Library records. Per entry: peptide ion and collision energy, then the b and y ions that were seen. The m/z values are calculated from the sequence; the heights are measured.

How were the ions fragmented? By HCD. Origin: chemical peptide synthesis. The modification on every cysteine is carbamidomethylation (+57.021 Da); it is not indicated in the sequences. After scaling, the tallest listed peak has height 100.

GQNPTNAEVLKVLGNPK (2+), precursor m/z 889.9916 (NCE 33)
(147.1128 15) (y1)
(186.0873 79) (b2)
(244.1656 95) (y2)
(300.1302 32) (b3)
(358.2085 8) (y3)
(415.2299 41) (y4)
(498.2307 10) (b5)
(528.3140 40) (y5)
(627.3824 39) (y6)
(641.3799 13) (y12 2+)
(683.3107 5) (b7)
(691.9037 17) (y13 2+)
(740.4301 100) (y14 2+)
(755.4774 28) (y7)
(797.4516 23) (y15 2+)
(868.5615 35) (y8)
(967.6299 29) (y9)
(1024.5059 5) (b10)
(1096.6725 42) (y10)
(1167.7096 35) (y11)
(1251.6692 7) (b12)
(1281.7526 21) (y12)
(1382.8002 14) (y13)
(1479.8529 30) (y14)
(1535.8176 5) (b15)
(1593.8959 5) (y15)

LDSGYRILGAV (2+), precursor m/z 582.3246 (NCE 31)
(118.0863 38) (y1)
(189.1234 21) (y2)
(229.1183 58) (b2)
(246.1448 10) (y3)
(359.2289 6) (y4)
(488.2665 6) (b9 2+)
(628.4141 10) (y6)
(791.4774 16) (y7)
(805.4203 15) (b7)
(848.4988 19) (y8)
(918.5043 34) (b8)
(935.5309 100) (y9)
(975.5258 26) (b9)
(1046.5629 26) (b10)
(1050.5579 43) (y10)

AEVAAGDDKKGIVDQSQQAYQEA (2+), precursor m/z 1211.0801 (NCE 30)
(201.0870 79) (b2)
(219.0975 3) (y2)
(300.1554 100) (b3)
(347.1561 30) (y3)
(371.1925 77) (b4)
(442.2296 35) (b5)
(499.2511 9) (b6)
(510.2195 19) (y4)
(581.2566 9) (y5)
(614.2780 15) (b7)
(709.3151 17) (y6)
(729.3050 24) (b8)
(792.8969 3) (b16 2+)
(837.3737 10) (y7)
(846.9312 5) (y15 2+)
(856.9261 18) (b17 2+)
(904.4447 9) (y16 2+)
(920.9554 25) (b18 2+)
(924.4058 6) (y8)
(956.4739 33) (b19 2+)
(961.9581 4) (y17 2+)
(985.4949 43) (b10)
(990.4689 8) (y18 2+)
(1025.9874 11) (y19 2+)
(1038.0056 24) (b20 2+)
(1042.5164 12) (b11)
(1052.4644 17) (y9)
(1061.5060 14) (y20 2+)
(1102.0349 30) (b21 2+)
(1111.0402 13) (y21 2+)
(1155.6005 38) (b12)
(1166.5563 21) (b22 2+)
(1175.5615 7) (y22 2+)
(1254.6688 42) (b13)
(1266.5597 5) (y11)
(1369.6958 46) (b14)
(1436.6652 4) (y13)
(1497.7544 16) (b15)
(1564.7601 6) (y14)
(1584.7864 7) (b16)
(1692.8551 7) (y15)
(1712.8450 7) (b17)
(1807.8821 4) (y16)

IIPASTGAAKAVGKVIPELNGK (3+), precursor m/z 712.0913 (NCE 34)
(147.1128 47) (y1)
(204.1343 15) (y2)
(227.1754 15) (b2)
(318.1772 11) (y3)
(329.1819 8) (y6 2+)
(431.2613 11) (y4)
(499.3057 8) (y9 2+)
(560.3038 5) (y5)
(657.3566 100) (y6)
(676.9166 7) (y13 2+)
(711.4036 16) (b8)
(770.4407 22) (y7)
(776.4645 16) (y16 2+)
(826.9883 13) (y17 2+)
(869.5091 17) (y8)
(870.5043 57) (y18 2+)
(906.0229 33) (y19 2+)
(954.5493 76) (y20 2+)
(997.6041 19) (y9)
(1054.6255 18) (y10)
(1153.6940 10) (y11)
(1224.7311 11) (y12)